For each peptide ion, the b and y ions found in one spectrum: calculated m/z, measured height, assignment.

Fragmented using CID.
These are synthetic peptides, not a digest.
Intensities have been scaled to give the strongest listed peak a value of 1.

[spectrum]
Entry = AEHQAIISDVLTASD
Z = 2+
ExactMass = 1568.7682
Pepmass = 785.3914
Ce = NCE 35
m/z	rel. int.	annotation
221.077	0.017	y2
292.114	0.034	y3
338.146	0.016	b3
382.208	0.015	b7 2+
393.162	0.116	y4
466.204	0.016	b4
483.238	0.013	b9 2+
506.246	0.121	y5
532.772	0.032	b10 2+
537.242	0.070	b5
589.314	0.082	b11 2+
605.314	0.116	y6
650.326	0.218	b6
675.357	0.348	b13 2+
685.352	0.068	y13 2+
718.873	1.000	b14 2+
720.341	0.164	y7
749.873	0.208	y14 2+
763.410	0.949	b7
807.373	0.117	y8
850.442	0.121	b8
920.457	0.171	y9
965.469	0.113	b9
1033.541	0.036	y10
1064.537	0.261	b10
1104.578	0.027	y11
1177.621	0.413	b11
1232.637	0.002	y12
1278.669	0.134	b12
1349.706	0.026	b13
1369.696	0.003	y13
1436.738	0.002	b14

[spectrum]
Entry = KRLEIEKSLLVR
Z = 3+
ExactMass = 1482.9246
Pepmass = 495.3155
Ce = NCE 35
m/z	rel. int.	annotation
143.105	0.001	b2 2+
175.119	0.201	y1
194.139	0.005	y3 2+
264.169	0.013	b4 2+
274.187	0.072	y2
285.203	0.026	b2
294.197	0.020	y5 2+
320.711	0.031	b5 2+
358.245	0.171	y6 2+
385.232	0.077	b6 2+
387.271	0.286	y3
398.287	0.051	b3
422.766	0.079	y7 2+
449.279	0.750	b7 2+
479.308	0.347	y8 2+
492.795	0.001	b8 2+
500.355	0.212	y4
527.330	0.228	b4
543.830	0.034	y9 2+
549.338	0.196	b9 2+
587.388	1.000	y5
600.372	0.067	y10 2+
605.880	0.097	b10 2+
640.414	0.125	b5
655.414	0.214	b11 2+
678.422	0.053	y11 2+
715.482	0.164	y6
769.457	0.452	b6
844.525	0.029	y7
897.552	0.038	b7
957.609	0.003	y8
984.584	0.001	b8
1097.668	0.001	b9
1199.736	0.002	y10

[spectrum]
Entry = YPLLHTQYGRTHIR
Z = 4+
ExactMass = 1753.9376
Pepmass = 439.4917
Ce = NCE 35
m/z	rel. int.	annotation
175.119	0.012	y1
176.108	0.001	y4 3+
213.135	0.002	y3 2+
228.142	0.003	y5 3+
247.149	0.001	y6 3+
261.123	0.040	b2
288.203	0.003	y2
301.503	0.003	y7 3+
312.679	0.013	b5 2+
341.709	0.005	y5 2+
344.190	0.003	y8 3+
363.203	0.009	b6 2+
370.220	0.009	y6 2+
374.207	0.018	b3
377.872	0.054	y9 3+
410.552	0.004	b10 3+
423.558	0.056	y10 3+
425.262	0.027	y3
427.232	0.038	b7 2+
444.235	0.001	b11 3+
451.751	0.046	y7 2+
487.292	0.020	b4
498.948	0.007	y12 3+
515.781	0.031	y8 2+
526.310	0.114	y4
527.616	0.008	b13 3+
531.299	1.000	y13 3+
537.274	0.008	b9 2+
566.305	0.072	y9 2+
624.350	0.013	b5
634.834	0.060	y10 2+
682.411	0.007	y5
691.376	0.058	y11 2+
725.398	0.002	b6
734.378	0.003	b12 2+
747.918	0.011	y12 2+
796.444	0.001	y13 2+
853.457	0.001	b7
902.495	0.001	y7

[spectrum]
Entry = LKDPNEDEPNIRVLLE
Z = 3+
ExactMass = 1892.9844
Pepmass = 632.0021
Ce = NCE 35
m/z	rel. int.	annotation
242.186	0.015	b2
261.145	0.072	y2
315.203	0.001	y5 2+
349.179	0.003	b6 2+
357.213	0.008	b3
371.745	0.002	y6 2+
374.229	0.006	y3
406.693	0.007	b7 2+
454.266	0.007	b4
471.214	0.038	b8 2+
473.297	0.012	y4
477.293	0.173	y8 2+
519.741	0.008	b9 2+
541.814	0.012	y9 2+
568.309	0.014	b5
576.762	0.037	b10 2+
599.327	0.011	y10 2+
663.849	0.003	y11 2+
697.352	0.060	b6
711.355	0.060	b12 2+
720.870	0.003	y12 2+
742.482	0.020	y6
760.889	0.109	b13 2+
769.396	0.016	y13 2+
812.378	0.025	b7
817.431	0.749	b14 2+
826.910	0.088	y14 2+
856.525	0.029	y7
873.973	1.000	b15 2+
890.957	0.007	y15 2+
941.421	0.118	b8
953.578	0.068	y8
1038.474	0.001	b9
1082.620	0.002	y9
1152.517	0.002	b10
1197.647	0.001	y10
1265.601	0.001	b11

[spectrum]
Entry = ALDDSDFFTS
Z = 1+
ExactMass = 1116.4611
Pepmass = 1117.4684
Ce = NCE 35
m/z	rel. int.	annotation
354.166	0.009	y3
415.182	0.070	b4
501.234	0.044	y4
502.214	0.046	b5
616.261	0.016	y5
617.241	0.125	b6
703.293	0.022	y6
764.310	0.508	b7
818.320	0.022	y7
911.378	1.000	b8
933.347	0.049	y8
1012.426	0.899	b9
1046.431	0.008	y9

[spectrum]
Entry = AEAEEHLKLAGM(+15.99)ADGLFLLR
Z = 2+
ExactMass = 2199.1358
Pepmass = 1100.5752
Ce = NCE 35
m/z	rel. int.	annotation
401.167	0.025	b4
401.287	0.025	y3
530.209	0.021	b5
548.355	0.064	y4
575.299	0.006	b11 2+
590.313	0.006	y11 2+
648.816	0.002	b12 2+
661.440	0.027	y5
667.268	0.156	b6
684.335	0.008	b13 2+
710.903	0.036	y13 2+
718.461	1.000	y6
741.848	0.007	b14 2+
767.445	0.036	y14 2+
770.359	0.004	b15 2+
780.352	0.512	b7
826.901	0.017	b16 2+
833.488	0.112	y7
835.974	0.117	y15 2+
900.495	0.139	y16 2+
904.525	0.125	y8
908.447	0.235	b8
956.977	0.031	b18 2+
965.017	0.076	y17 2+
1013.519	0.049	b19 2+
1021.531	0.236	b9
1051.560	0.081	y9
1092.568	0.174	b10
1108.582	0.116	y10
1149.590	0.046	b11
1179.619	0.356	y11
1292.703	0.372	y12
1296.625	0.067	b12
1367.662	0.047	b13
1420.798	0.257	y13
1482.689	0.528	b14
1533.882	0.121	y14
1652.795	0.038	b16
1670.941	0.034	y15
1799.984	0.012	y16
1912.947	0.020	b18
2000.063	0.005	y18

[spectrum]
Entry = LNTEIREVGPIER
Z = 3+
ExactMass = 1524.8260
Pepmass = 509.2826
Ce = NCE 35
m/z	rel. int.	annotation
175.119	0.011	y1
209.126	0.001	y3 2+
228.134	0.130	b2
257.653	0.071	y4 2+
286.164	0.052	y5 2+
304.162	0.012	y2
329.182	0.029	b3
335.698	0.013	y6 2+
364.208	0.011	b6 2+
400.219	0.004	y7 2+
417.246	0.022	y3
428.730	0.025	b7 2+
458.225	0.023	b4
478.264	0.202	b8 2+
478.270	0.202	y8 2+
514.298	0.063	y4
534.812	0.242	y9 2+
555.301	0.005	b10 2+
571.309	0.291	b5
571.320	0.291	y5
599.333	0.186	y10 2+
649.857	1.000	y11 2+
670.388	0.033	y6
676.364	0.012	b12 2+
706.878	0.224	y12 2+
727.410	0.004	b6
799.431	0.010	y7
856.452	0.013	b7
955.521	0.011	b8
955.532	0.011	y8
1012.542	0.010	b9
1222.679	0.001	b11

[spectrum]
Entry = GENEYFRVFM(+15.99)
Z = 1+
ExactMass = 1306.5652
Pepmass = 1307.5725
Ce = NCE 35
m/z	rel. int.	annotation
430.157	0.005	b4
568.291	0.020	y4
593.220	0.028	b5
715.360	0.038	y5
740.289	0.037	b6
878.423	0.274	y6
896.390	0.401	b7
995.458	0.209	b8
1007.466	0.043	y7
1121.508	0.744	y8
1142.526	1.000	b9

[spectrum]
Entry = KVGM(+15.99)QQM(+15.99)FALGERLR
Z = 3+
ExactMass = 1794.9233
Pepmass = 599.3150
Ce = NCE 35
m/z	rel. int.	annotation
175.119	0.025	y1
222.656	0.084	y3 2+
228.171	0.031	b2
285.192	0.010	b3
287.177	0.004	y4 2+
288.203	0.032	y2
315.688	0.024	y5 2+
344.676	0.013	b6 2+
372.230	0.017	y6 2+
407.748	0.024	y7 2+
418.194	0.027	b7 2+
432.228	0.015	b4
444.304	0.018	y3
481.283	0.034	y8 2+
491.728	0.014	b8 2+
527.246	0.033	b9 2+
554.800	0.069	y9 2+
560.286	0.061	b5
573.347	0.214	y4
612.299	0.008	b11 2+
618.830	0.028	y10 2+
630.368	0.056	y5
682.859	0.102	y11 2+
688.345	0.011	b6
743.452	0.061	y6
754.871	0.041	b13 2+
756.377	0.043	y12 2+
784.887	0.903	y13 2+
811.413	0.119	b14 2+
814.489	0.020	y7
834.421	1.000	y14 2+
835.380	0.229	b7
961.558	0.003	y8
982.448	0.015	b8
1053.486	0.008	b9
1166.570	0.002	b10
1352.634	0.021	b12
1364.710	0.001	y11